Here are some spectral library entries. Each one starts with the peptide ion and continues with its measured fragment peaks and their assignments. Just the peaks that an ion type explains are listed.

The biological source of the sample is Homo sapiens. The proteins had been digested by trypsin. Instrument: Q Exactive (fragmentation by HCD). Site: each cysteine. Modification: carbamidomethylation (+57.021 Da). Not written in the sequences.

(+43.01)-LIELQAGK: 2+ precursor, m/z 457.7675
129.102	100	a1
130.086	10	y1-NH3
147.113	20	y1
157.097	85	b1
204.134	9	y2
215.139	12	internal IE-CO
242.150	6	internal LQ
242.186	7	a2
243.134	12	internal IE
258.145	20	y3-NH3
270.181	35	b2
275.171	24	y3
353.181	8	internal ELQ-H2O
371.192	11	internal ELQ
386.202	8	y4-NH3
403.230	11	y4
516.313	21	y5
627.346	10	y6-H2O
645.356	57	y6
758.439	26	y7
ID confidence: fairly high

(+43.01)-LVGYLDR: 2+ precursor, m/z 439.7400
129.102	45	a1
136.076	6	Imm-Y
157.097	47	b1
158.092	2	y1-NH3
175.119	25	y1
193.097	3	internal GY-CO
221.092	4	internal GY
256.165	7	b2
273.119	4	y2-NH3
290.146	3	y2
313.186	3	b3
320.161	1	internal VGY
334.175	2	internal GYL
386.202	4	y3-NH3
403.229	12	y3
566.293	10	y4
606.289	3	y5-NH3
623.314	100	y5
705.356	2	y6-NH3
722.382	43	y6
ID confidence: fairly high